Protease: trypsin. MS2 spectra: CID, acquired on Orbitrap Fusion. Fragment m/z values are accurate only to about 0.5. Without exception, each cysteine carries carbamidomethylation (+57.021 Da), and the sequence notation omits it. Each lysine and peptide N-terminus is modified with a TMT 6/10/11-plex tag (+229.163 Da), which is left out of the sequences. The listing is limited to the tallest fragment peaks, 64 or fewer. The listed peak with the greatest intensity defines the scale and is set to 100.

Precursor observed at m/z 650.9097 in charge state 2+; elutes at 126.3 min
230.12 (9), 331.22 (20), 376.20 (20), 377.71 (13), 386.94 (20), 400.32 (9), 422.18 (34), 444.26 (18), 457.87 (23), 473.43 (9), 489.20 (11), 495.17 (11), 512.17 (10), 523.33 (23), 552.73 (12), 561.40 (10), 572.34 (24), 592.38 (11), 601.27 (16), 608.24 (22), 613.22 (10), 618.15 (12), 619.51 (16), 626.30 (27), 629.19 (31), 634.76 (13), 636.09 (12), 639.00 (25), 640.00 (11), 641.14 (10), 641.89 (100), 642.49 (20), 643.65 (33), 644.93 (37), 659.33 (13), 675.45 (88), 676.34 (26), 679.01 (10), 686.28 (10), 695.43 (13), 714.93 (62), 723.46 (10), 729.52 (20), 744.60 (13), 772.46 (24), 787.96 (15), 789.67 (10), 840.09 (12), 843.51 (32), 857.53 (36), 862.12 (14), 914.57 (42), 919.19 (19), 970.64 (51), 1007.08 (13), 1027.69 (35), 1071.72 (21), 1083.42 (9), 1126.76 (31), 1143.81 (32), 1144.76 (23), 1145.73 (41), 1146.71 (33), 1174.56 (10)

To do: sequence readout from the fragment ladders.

The precursor's neutral mass is 1299.805 Da, given m/z 650.9097 and charge 2+.

Start at 19.018 (water plus a proton) and follow the y series from the C-terminus:
y? 729.52: +710.50 = a gap that this step does not resolve
y? 857.53: +128.01 = Q
y? 970.64: +113.11 = L/I
Spacing between the final y ion and MH+: 330.17 = T with the terminal +229.16

b series, N-terminal end first, starting from the mass of a proton (1.007):
b1 331.22: +330.21 = T with the terminal +229.16
b2 444.26: +113.04 = L/I
b3 572.34: +128.08 = Q
b4 659.33: +86.99 = S
b5 772.46: +113.13 = L/I
b6 843.51: +71.05 = A
b7 914.57: +71.06 = A
b8 1027.69: +113.12 = L/I
b9 1126.76: +99.07 = V
MH+ - H2O - last b ion: 156.04 = R

The peptide in the match is TIQSLAAIVR, at 1299.808 Da by calculation. The ladders do not distinguish L from I.

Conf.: 99%
Peak annotations: 331.22 is b1; 444.26 is b2; 572.34 is b3; 641.89 is prec-H2O^2; 659.33 is b4; 729.52 is y7; 772.46 is b5; 843.51 is b6; 857.53 is y8; 914.57 is b7; 970.64 is y9; 1027.69 is b8; 1126.76 is b9